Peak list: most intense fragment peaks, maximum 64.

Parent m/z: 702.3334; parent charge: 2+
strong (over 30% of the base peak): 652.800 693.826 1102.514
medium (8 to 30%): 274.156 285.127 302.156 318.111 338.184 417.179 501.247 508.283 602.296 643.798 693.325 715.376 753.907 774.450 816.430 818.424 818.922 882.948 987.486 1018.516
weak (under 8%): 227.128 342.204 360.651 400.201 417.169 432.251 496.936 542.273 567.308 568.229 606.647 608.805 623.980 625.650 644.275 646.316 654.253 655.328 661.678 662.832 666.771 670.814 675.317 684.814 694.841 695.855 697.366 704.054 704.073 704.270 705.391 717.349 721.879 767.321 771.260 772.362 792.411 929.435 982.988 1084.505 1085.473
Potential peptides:
* VW[Oxidation]DGNTLTYYR: probable
Mods: oxidation on W2
Formula: C64H90N16O20
Precursor mass error: +0.4 ppm
Matched intensity: 56%
From protein: Complement component C9 (C9, Q3MHN2)
Position in protein: 182-192
Stretches of unproven order: G4-N5, Y10-R11
Assigned peaks:
274.156 a2
302.156 b2
318.111 int(W[Oxidation]D)
338.184 y2
400.201 y6-NH3^2
417.179 b3
501.247 y3
602.296 y4
643.798 y10-H2O^2
644.275 y10-NH3^2
652.800 y10^2
693.325 prec-H2O^2
693.826 prec-NH3^2
697.366 y5-H2O
715.376 y5
816.430 y6
987.486 y8
1084.505 y9-H2O
1102.514 y9

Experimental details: The sample was sourced from Bos taurus. Conditions of this sample: material: feces; setting: rewilded free-ranging herd, forest and coastal foraging; extract: microbial cell protein, in-gel tryptic digest. Proteolysis: trypsin. Instrument used: timsTOF Pro.